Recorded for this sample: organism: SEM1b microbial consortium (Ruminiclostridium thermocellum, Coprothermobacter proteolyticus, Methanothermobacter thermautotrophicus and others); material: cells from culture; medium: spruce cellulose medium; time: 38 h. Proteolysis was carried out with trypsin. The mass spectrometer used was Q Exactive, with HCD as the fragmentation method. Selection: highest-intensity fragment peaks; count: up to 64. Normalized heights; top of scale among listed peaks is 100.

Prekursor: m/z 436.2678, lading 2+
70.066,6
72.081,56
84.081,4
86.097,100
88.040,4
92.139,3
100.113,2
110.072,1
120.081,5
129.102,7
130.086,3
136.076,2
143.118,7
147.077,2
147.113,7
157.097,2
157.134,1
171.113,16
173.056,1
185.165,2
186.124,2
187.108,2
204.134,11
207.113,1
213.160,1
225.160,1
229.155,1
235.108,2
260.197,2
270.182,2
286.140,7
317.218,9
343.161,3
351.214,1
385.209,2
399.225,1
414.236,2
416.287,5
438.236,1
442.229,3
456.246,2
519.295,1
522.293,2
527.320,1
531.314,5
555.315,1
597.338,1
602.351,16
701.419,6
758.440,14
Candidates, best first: unknown